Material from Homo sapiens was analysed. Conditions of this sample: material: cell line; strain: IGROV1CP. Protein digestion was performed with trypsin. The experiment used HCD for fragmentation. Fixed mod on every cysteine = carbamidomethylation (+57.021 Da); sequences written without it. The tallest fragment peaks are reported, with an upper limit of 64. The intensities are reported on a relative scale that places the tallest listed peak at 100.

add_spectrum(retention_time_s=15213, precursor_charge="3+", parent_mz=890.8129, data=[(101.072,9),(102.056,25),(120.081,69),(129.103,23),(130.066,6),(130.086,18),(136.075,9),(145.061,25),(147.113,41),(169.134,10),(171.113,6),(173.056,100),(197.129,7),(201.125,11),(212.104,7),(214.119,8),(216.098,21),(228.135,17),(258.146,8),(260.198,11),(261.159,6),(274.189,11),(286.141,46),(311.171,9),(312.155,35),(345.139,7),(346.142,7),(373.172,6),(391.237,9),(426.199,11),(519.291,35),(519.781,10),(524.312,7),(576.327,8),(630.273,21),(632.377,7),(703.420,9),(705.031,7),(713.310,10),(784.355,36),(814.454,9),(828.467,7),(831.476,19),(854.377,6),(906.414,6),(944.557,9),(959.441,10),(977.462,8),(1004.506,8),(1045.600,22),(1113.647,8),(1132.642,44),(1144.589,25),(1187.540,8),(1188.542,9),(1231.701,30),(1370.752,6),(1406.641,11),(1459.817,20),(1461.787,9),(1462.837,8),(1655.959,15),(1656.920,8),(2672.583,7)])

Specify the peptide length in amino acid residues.
Residue count: 24.

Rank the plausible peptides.
1) [+43.0058]-EISQETAVNPVDIVSTLQALQMLK (confidence 99%)

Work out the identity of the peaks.
147.113 [y1]; 260.198 [y2]; 391.237 [y3]; 519.291 [y4]; 632.377 [y5]; 703.420 [y6]; 831.476 [y7]; 944.557 [y8]; 1045.600 [y9]; 1132.642 [y10]; 1231.701 [y11]; 1459.817 [y13]; 1655.959 [y15]; 828.467 [y15²⁺]; 173.056 [b1]; 286.141 [b2]; 373.172 [b3]; 630.273 [b5]; 129.103 [y1-H2O]; 130.086 [y1-NH3]; 814.454 [y7-NH3]; 713.310 [b6-H2O]; 784.355 [b7-H2O]; 145.061 [a1]; 258.146 [a2]; 169.134 [int PV-CO]; 171.113 [int AV]; 197.129 [int PV]; 201.125 [int IS]; 212.104 [int NP]; 214.119 [int VN]; 216.098 [int SQ]; 311.171 [int VNP]; 312.155 [int PVD]; 345.139 [int SQE]; 426.199 [int NPVD]; 101.072 [immonium Q]; 102.056 [immonium E]

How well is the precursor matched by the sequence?
The calculated m/z comes out at 890.8055, for an error of +8.3 ppm.

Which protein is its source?
Histone acetyltransferase KAT7 (KAT7, O95251), residues 543 to 566.

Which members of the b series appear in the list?
b1, b2, b3 and b5.